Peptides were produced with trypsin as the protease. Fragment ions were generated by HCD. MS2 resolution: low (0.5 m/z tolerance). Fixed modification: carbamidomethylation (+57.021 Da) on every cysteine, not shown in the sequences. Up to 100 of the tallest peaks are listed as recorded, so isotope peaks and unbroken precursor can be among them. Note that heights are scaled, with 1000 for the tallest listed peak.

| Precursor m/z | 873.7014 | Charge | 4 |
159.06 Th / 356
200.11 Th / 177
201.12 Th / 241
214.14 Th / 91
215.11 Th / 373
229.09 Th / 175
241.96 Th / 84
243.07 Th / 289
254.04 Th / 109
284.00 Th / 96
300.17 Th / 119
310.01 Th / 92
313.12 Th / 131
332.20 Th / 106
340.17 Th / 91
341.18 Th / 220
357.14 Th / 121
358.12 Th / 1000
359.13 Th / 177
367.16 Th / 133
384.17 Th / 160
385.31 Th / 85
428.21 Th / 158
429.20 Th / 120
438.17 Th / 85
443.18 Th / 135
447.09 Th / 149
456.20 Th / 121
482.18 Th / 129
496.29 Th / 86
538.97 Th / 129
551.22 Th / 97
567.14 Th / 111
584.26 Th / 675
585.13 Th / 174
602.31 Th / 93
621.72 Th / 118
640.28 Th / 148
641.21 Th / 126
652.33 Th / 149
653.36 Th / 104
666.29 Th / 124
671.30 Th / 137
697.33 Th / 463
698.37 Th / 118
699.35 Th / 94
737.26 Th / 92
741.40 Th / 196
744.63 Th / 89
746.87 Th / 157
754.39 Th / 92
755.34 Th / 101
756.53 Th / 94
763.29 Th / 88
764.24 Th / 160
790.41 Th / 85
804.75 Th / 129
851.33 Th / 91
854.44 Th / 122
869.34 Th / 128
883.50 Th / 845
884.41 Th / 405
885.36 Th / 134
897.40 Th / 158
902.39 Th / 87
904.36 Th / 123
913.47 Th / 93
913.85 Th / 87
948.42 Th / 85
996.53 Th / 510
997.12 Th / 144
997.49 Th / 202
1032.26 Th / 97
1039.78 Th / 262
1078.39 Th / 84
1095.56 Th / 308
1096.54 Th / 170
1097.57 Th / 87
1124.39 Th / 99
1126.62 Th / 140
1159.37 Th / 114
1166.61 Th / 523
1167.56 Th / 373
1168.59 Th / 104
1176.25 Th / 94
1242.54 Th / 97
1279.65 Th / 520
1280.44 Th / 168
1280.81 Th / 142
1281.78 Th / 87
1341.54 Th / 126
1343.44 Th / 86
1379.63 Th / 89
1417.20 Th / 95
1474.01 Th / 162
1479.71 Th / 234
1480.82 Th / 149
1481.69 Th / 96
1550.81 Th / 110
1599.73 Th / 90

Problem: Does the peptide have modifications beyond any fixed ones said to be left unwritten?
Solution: The answer is no.

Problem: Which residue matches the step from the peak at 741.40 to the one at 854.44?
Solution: The separation is 113.04, consistent with leucine or isoleucine (L/I) at residue mass 113.08.

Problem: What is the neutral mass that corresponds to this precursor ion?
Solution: 3490.776 Da, the result of (m/z minus 1.00728) times 4.

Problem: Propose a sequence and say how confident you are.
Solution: {"LEDIQAALPDKDANSSSWATVLAVLWLHDNAK": 0.99}

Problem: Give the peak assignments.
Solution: b3 at 358.12 | y7 at 883.50 | y5 at 584.26 | y10 at 1166.61 | y11 at 1279.65 | y8 at 996.53 | y6 at 697.33 | y7 M+1 at 884.41 | a2 at 215.11 | y10 M+1 at 1167.56 | imm. W at 159.06 | y9 at 1095.56 | b2 at 243.07 | y2-NH3 at 201.12 | y13 at 1479.71 | b7 at 741.40 | b3 M+1 at 359.13 | y2-H2O at 200.11 | y5 M+1 at 585.13 | y9 M+1 at 1096.54 | y13 M+1 at 1480.82 | b6-H2O at 652.33 | y4 at 447.09 | a4 at 443.18 | b8 at 854.44 | y6 M+1 at 698.37 | y14 at 1550.81 | y3 at 332.20

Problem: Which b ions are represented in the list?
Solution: b2, b3, b7 and b8.